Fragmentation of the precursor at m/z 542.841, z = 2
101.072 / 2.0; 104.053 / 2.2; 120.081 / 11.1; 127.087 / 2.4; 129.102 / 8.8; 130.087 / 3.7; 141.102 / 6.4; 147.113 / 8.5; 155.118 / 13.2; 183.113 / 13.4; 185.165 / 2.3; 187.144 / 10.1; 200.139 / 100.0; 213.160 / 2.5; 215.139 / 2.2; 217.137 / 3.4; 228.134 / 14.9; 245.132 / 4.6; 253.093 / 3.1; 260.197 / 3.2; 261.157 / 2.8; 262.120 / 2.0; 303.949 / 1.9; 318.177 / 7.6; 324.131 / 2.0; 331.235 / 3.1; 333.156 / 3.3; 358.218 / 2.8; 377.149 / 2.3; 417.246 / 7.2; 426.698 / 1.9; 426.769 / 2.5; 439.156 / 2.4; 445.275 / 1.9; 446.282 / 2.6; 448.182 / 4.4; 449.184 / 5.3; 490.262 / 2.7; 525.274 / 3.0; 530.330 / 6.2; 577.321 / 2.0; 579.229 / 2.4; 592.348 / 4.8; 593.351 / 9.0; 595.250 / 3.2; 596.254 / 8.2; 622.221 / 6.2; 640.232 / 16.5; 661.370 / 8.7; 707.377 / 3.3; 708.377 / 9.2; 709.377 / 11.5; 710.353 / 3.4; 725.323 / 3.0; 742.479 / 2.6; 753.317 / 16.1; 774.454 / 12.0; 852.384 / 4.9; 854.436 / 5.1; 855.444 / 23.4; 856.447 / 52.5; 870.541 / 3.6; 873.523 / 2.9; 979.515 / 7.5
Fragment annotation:
| m/z | ion |
|---|---|
| 147.113 | y_1 +K |
| 260.197 | y_2 +L |
| 742.479 | y_7 |
| 870.541 | y_8 +Q |
| 215.139 | b_2 +TL |
| 129.102 | y_1-H2O |
| 130.087 | y_1-NH3 |
| 187.144 | a_2 |
| 101.072 | imm. Q |
Putative IDs:
* TLQNIAALLK, strong, 90%
Modified residues: none
Monoisotopic mass: 1083.6652 Da
Share of listed intensity explained: 9%
Bonds covered: 4 of 9
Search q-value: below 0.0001
From protein: Conserved oligomeric Golgi complex subunit 7 (Cog7, Q3UM29)
Probable co-eluting peptide: DHADSNIVIMLVGNK [z=3] - b_2 253.093, y_2 261.157, y_3 318.177, b_3 324.131, y_4 417.246, b_4 439.156, y_5 530.330, b_6 640.232, y_6 661.370, b_7 753.317, y_7 774.454, b_8 852.384, y_8 873.523

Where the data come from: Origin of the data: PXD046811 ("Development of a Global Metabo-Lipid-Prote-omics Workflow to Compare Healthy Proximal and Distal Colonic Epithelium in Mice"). Source species: Mus musculus. Experimental condition: genotype: wild type; health: healthy. The protease here was trypsin. Spectra were recorded on Q Exactive HF-X using HCD fragmentation.